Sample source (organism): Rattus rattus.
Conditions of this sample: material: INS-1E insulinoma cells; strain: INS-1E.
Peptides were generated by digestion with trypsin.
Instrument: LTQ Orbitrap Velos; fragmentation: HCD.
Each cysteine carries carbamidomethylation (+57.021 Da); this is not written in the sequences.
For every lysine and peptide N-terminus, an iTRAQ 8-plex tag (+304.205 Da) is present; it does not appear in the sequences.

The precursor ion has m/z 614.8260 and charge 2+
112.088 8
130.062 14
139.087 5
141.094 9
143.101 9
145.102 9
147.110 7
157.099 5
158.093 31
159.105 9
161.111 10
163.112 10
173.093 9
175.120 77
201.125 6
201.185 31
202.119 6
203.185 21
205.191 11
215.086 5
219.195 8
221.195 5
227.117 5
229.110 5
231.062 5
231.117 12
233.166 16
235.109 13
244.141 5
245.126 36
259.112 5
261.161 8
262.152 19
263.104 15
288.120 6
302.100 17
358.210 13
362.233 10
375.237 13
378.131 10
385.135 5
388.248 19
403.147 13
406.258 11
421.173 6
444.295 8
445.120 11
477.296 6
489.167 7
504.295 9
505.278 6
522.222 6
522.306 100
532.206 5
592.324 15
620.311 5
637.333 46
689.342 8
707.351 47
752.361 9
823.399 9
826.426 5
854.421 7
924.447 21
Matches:
  TADDFLSR, high
Formula: C46[13C]7H85N14[15N]O18
Theoretical neutral mass: 1227.6402 Da
Error: -2.3 ppm
Observed mass: 1227.637 Da
Fragment assignments:
  112.088 immonium R-NH3
  158.093 y1-NH3
  175.120 y1
  201.125 internal LS
  231.062 internal DD
  233.166 internal FL-CO
  235.109 internal DF-CO
  244.141 y2-H2O
  245.126 y2-NH3
  261.161 internal FL
  262.152 y2
  263.104 internal DF
  302.100 internal ADD
  358.210 y3-NH3
  375.237 y3
  378.131 internal DDF
  406.258 b1
  477.296 b2
  504.295 y4-H2O
  505.278 y4-NH3
  522.306 y4
  592.324 b3
  620.311 y5-NH3
  637.333 y5
  689.342 b4-H2O
  707.351 b4
  752.361 y6
  823.399 y7
  826.426 a5
  854.421 b5